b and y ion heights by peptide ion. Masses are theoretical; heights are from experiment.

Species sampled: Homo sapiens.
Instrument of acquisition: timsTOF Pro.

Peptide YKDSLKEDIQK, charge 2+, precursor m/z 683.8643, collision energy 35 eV
[292.166,573] = b2,
[388.255,879] = y3,
[407.193,320] = b3,
[494.225,799] = b4,
[503.282,999] = y4,
[607.309,932] = b5,
[632.325,546] = y5,
[735.404,639] = b6,
[760.420,613] = y6,
[864.446,133] = b7,
[873.504,559] = y7,
[960.536,280] = y8,
[979.473,133] = b8,
[1075.563,893] = y9

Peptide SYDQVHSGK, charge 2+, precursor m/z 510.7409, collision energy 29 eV
[251.103,143] = b2,
[291.166,623] = y3,
[366.130,480] = b3,
[428.225,999] = y4,
[494.188,532] = b4,
[527.294,597] = y5,
[655.352,584] = y6,
[770.379,675] = y7

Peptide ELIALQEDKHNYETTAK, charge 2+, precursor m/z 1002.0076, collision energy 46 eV
[319.198,766] = y3,
[356.218,588] = b3,
[420.245,725] = y4,
[427.255,999] = b4,
[540.339,848] = b5,
[549.288,630] = y5,
[797.440,520] = b7,
[912.467,329] = b8,
[963.453,452] = y8,
[1040.562,342] = b9

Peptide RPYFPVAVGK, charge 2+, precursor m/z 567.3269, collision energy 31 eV
[303.203,906] = y3,
[374.240,674] = y4,
[564.293,999] = b4,
[831.451,279] = b7,
[930.520,976] = b8

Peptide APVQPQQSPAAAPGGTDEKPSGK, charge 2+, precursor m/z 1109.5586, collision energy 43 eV
[268.166,154] = b3,
[388.219,630] = y4,
[396.224,938] = b4,
[516.314,999] = y5,
[645.357,353] = y6,
[749.394,553] = b7,
[836.426,615] = b8,
[1004.516,338] = b10,
[1072.527,446] = y11,
[1075.553,753] = b11,
[1143.564,784] = y12,
[1146.590,154] = b12

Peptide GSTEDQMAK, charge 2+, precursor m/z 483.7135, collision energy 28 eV
[349.190,422] = y3,
[477.249,577] = y4,
[592.276,792] = y5,
[721.319,999] = y6,
[822.366,560] = y7

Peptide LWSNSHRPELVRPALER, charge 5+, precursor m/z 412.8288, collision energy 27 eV
[293.171,419] = y5^2,
[300.171,268] = b2,
[304.162,274] = y2,
[417.246,319] = y3,
[420.756,119] = y7^2,
[477.298,342] = y8^2,
[488.283,528] = y4,
[541.819,145] = y9^2,
[554.270,197] = b9^2,
[585.336,999] = y5,
[590.346,351] = y10^2,
[736.926,187] = y12^2,
[741.437,100] = y6,
[780.442,71] = y13^2,
[837.463,174] = y14^2,
[953.589,32] = y8

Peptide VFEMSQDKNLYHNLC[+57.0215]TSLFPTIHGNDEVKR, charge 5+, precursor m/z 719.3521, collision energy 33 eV
[247.144,500] = b2,
[376.187,133] = b3,
[402.282,422] = y3,
[409.212,433] = y7^2,
[477.741,999] = y8^2,
[531.325,122] = y4,
[534.283,133] = y9^2,
[584.807,155] = y10^2,
[633.333,777] = y11^2,
[646.352,122] = y5,
[706.868,988] = y12^2,
[746.848,444] = b12^2,
[760.395,111] = y6,
[763.410,566] = y13^2,
[803.870,300] = b13^2,
[806.926,300] = y14^2,
[817.416,588] = y7,
[857.450,599] = y15^2,
[860.412,278] = b14^2,
[937.465,666] = y16^2,
[940.427,244] = b15^2,
[954.475,477] = y8,
[965.440,455] = b8,
[990.951,522] = b16^2,
[1034.467,222] = b17^2,
[1051.028,289] = y18^2,
[1079.483,233] = b9,
[1265.660,411] = y11,
[1412.728,744] = y12